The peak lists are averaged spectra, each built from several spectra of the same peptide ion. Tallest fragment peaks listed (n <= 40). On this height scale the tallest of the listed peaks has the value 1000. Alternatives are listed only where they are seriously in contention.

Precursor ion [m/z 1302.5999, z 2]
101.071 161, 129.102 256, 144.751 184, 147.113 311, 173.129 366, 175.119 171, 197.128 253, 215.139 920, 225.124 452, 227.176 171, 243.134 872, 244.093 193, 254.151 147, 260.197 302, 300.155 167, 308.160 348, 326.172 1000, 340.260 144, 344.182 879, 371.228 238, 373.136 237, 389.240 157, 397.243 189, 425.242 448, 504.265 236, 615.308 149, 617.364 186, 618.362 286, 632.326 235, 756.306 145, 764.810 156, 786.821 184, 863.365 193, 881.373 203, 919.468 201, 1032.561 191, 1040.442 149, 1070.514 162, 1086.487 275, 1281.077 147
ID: ELTVQATTGTNSESDLSSIQDEIK with a potassium ion in place of a proton (+37.956 Da) (unlocalised)
Assignment confidence: strong
From protein: Flagellin (fliC, P04949); Taxon: Escherichia coli
Peaks accounted for: 147.113: y1; 260.197: y2; 389.240: y3; 504.265: y4; 632.326: y5; 919.468: y8; 1032.561: y9; 243.134: b2; 344.182: b3; 129.102: y1-H2O; 371.228: y3-H2O; 225.124: b2-H2O; 326.172: b3-H2O; 425.242: b4-H2O; 215.139: a2; 244.093: internal-QD; 373.136: internal-QDE; 101.071: imm. Q

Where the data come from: Origin (species): Escherichia coli. The technique used to fragment the peptides was HCD.